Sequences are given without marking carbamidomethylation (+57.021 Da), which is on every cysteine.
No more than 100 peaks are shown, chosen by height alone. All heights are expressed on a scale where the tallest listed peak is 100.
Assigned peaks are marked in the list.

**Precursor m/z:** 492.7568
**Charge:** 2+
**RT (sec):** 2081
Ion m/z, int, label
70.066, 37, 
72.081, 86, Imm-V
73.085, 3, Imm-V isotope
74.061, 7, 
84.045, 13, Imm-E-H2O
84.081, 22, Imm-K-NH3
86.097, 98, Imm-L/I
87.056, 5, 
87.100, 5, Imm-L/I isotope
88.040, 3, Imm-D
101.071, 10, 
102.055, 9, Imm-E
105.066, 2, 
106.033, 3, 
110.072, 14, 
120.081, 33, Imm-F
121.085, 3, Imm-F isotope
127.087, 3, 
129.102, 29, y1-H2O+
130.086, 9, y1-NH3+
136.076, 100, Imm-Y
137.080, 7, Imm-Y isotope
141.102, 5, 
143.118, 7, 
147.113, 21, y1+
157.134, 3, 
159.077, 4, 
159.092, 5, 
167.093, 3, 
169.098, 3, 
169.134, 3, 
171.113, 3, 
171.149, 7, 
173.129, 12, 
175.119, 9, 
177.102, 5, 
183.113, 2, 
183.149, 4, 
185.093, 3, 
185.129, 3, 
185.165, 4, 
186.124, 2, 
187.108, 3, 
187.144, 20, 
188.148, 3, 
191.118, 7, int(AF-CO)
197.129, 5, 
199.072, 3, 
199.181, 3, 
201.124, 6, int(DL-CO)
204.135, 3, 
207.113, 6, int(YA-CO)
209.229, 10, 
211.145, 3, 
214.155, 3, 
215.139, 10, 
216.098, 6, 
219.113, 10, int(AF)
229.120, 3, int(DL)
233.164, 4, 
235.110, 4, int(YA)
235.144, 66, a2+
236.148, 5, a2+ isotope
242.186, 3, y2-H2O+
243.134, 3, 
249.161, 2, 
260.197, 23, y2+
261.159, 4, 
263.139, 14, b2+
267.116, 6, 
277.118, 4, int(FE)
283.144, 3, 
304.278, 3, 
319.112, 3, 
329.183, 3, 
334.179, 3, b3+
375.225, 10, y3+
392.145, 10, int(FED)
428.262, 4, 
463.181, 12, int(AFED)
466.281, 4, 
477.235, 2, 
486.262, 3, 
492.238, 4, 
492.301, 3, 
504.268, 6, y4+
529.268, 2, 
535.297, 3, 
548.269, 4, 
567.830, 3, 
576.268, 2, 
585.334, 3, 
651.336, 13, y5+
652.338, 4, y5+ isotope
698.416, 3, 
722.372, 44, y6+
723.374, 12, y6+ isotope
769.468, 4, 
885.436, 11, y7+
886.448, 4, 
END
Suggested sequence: VYAFEDLK, probability 0.99
PTMs: none; Theoretical neutral mass: 983.4964 Da; Precursor mass error: +2.7 ppm; Intensity explained: 69%; Backbone bonds with an ion: 7 of 7; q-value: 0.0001; Protein match: Uncharacterized protein (TGGT1_222100, S7UK74); Protein positions: 605-612; Species: Toxoplasma gondii; Observed mass: 983.499 Da

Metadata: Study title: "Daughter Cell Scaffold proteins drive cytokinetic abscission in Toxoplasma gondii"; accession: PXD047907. Sample: Toxoplasma gondii GT1. Sample details: material: tachyzoites. Proteolysis: trypsin. Data acquired on Q Exactive.